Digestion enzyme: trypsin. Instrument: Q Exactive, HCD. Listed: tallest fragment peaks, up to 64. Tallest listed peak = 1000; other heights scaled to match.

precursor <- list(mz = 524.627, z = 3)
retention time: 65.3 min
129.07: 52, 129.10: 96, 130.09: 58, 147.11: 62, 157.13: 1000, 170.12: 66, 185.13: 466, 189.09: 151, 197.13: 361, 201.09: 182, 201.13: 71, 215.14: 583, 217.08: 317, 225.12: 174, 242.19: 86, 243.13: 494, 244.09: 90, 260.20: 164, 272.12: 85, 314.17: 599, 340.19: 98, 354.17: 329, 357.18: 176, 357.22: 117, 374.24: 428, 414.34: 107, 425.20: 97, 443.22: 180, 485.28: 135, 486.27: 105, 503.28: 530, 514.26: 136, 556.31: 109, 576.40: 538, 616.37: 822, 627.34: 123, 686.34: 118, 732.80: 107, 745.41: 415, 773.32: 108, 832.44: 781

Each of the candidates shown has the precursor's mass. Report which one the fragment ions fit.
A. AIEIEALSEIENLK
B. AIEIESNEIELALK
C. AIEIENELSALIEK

AIEIEALSEIENLK, choice A.

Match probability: 99%
Fragment assignments:
147.11	y1
260.20	y2
374.24	y3
503.28	y4
616.37	y5
745.41	y6
832.44	y7
185.13	b2
314.17	b3
556.31	b5
627.34	b6
129.10	y1-18
130.09	y1-17
242.19	y2-18
357.22	y3-17
485.28	y4-18
157.13	a2
189.09	internal SE-28
201.09	internal EA
201.13	internal LS
215.14	internal IE-28
217.08	internal SE
225.12	internal IE-18
243.13	internal IE
244.09	internal EN
357.18	internal IEN
443.22	internal EIEA